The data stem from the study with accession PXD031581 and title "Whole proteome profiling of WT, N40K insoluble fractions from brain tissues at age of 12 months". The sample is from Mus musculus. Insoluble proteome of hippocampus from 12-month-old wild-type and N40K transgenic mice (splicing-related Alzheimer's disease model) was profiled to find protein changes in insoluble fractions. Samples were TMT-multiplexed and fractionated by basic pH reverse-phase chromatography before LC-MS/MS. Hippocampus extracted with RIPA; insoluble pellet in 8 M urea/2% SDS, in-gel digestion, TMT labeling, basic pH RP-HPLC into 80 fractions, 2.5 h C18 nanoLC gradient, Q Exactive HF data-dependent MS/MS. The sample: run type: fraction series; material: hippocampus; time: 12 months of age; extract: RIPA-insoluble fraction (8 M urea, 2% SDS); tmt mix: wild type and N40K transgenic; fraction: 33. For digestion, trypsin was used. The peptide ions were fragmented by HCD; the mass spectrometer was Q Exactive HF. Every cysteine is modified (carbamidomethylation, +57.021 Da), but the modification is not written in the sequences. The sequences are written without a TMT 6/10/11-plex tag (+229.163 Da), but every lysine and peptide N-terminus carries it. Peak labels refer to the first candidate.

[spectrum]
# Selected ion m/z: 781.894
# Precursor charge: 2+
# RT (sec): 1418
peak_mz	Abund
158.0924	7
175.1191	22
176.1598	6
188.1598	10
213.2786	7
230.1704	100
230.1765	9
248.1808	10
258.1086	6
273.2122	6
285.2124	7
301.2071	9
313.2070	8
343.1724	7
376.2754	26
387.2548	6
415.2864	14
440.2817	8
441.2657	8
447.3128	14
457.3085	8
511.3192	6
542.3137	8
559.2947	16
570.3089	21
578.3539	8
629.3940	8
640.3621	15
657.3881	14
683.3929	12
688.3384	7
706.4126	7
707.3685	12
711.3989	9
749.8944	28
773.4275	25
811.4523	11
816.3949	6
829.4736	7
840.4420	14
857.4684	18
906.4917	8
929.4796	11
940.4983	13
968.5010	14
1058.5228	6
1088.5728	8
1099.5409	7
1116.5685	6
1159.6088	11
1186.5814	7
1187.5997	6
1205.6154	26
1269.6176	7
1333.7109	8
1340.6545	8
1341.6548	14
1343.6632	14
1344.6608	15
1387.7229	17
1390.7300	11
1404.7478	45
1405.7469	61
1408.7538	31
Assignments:
whole tag: 230.17
prec-CH4SO++: 749.89
y1: 175.12
b3-CH4SO: 570.31
y5: 559.29
b6-CH4SO: 940.50
b4-CH4SO: 683.39
b5-CH4SO: 811.45
y8: 929.48
b2-CH4SO: 441.27
y1-NH3: 158.09
y10: 1186.58
y3-NH3: 343.17
y6: 688.34
y9: 1058.52
y7: 816.39
Potential peptides:
1) M(ox)QELQEAQNAR | 90%
PTMs: oxidation on M1
Formula: C60[13C]4H108N19[15N]O23S
Calculated monoisotopic mass: 1561.7721 Da
From protein: Tight junction protein 2 (Tjp2, Q9Z0U1)
Measured neutral mass: 1561.773 Da
Residues whose order the peaks leave open: A7-A10
Further peaks fit a co-eluting peptide: ARAEAEQMAK/2 at m/z 781.94, with y1 376.28, y2 447.31, b2 457.31, y3 578.35, b4 657.39, y4 706.41, b6 857.47, y6 906.49, b8 1116.57, b9 1187.60